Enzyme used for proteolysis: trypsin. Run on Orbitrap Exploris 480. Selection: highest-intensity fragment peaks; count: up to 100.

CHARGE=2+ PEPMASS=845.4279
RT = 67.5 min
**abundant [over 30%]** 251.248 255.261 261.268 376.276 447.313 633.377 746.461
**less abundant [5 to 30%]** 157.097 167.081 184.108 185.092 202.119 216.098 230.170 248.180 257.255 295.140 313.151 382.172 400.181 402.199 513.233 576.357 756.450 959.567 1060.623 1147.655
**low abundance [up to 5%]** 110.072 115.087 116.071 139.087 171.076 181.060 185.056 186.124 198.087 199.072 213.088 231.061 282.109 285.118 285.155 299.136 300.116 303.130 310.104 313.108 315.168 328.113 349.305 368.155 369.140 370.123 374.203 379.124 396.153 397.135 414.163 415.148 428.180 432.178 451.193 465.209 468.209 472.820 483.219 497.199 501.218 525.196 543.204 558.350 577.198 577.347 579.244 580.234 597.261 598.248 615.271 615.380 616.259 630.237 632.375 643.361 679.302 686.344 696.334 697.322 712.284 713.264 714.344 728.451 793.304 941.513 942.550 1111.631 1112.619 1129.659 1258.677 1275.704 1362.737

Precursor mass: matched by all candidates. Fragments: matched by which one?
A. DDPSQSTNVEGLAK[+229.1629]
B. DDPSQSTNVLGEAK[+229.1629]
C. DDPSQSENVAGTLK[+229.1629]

DDPSQSTNVLGEAK[+229.1629] (B). A count of matched b and y ions gives 13 for A, 15 for B and 10 for C.

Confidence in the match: firm
Identified fragments:
157.097 → PS-CO internal
167.081 → PS-H2O internal
185.092 → PS internal
198.087 → SQ-H2O internal
213.088 → DP internal
216.098 → SQ internal
230.170 → cleaved tag
231.061 → b2
285.118 → SQS-H2O internal
295.140 → PSQ-H2O internal
300.116 → a3
303.130 → SQS internal
310.104 → b3-H2O
313.151 → PSQ internal
315.168 → TNV internal
328.113 → b3
376.276 → y1
397.135 → b4-H2O
400.181 → PSQS internal
402.199 → STNV internal
415.148 → b4
428.180 → DPSQ internal
447.313 → y2
525.196 → b5-H2O
543.204 → b5
558.350 → y3-H2O
576.357 → y3
615.271 → PSQSTN internal
630.237 → b6
633.377 → y4
728.451 → y5-H2O
746.461 → y5
942.550 → y7-NH3
959.567 → y7
1060.623 → y8
1147.655 → y9
1258.677 → y10-NH3
1275.704 → y10
1362.737 → y11